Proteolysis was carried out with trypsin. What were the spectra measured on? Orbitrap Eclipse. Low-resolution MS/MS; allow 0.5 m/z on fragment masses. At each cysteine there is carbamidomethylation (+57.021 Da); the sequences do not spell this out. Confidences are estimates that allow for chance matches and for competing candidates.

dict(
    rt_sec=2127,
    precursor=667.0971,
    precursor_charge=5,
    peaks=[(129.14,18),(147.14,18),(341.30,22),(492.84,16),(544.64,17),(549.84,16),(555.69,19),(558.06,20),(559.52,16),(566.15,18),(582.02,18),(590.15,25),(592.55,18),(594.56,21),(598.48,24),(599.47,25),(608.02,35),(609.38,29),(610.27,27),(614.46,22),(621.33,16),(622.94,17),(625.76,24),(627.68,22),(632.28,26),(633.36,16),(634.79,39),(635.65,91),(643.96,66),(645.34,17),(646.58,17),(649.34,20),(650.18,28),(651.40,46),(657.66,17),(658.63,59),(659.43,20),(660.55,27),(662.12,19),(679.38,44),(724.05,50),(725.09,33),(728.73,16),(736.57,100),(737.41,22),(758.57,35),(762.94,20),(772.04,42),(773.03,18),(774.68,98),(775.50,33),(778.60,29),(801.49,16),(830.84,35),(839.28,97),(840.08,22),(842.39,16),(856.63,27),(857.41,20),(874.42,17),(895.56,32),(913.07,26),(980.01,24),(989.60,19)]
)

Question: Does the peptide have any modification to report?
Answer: Negative.

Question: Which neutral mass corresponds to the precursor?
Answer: Take the m/z, subtract 1.00728, multiply what remains by 5, and you get 3330.449 Da.

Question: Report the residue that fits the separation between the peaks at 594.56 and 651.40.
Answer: Measured gap 56.84 versus residue mass 57.02: a match to glycine (G).

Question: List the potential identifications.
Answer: HSQEDKASDDTAADALETNDSSDNYGPRPPK
How sure: 0.99
Alternative assignments: none close

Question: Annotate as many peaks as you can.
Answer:
y1	147.14
y3	341.30
y5	594.56
y6	651.40
y11 2+	609.38
y13 2+	724.05
y14 2+	774.68
y15 2+	839.28
y16 2+	895.56
b11 2+	608.02
b14 2+	736.57
b15 2+	772.04
y1-H2O	129.14
b15-H2O 2+	762.94

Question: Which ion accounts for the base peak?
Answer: For m/z 736.57, the assignment is b14 2+: the first 14 residues (HSQEDKASDDTAAD), charge 2+.

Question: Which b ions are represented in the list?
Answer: b11, b14 and b15.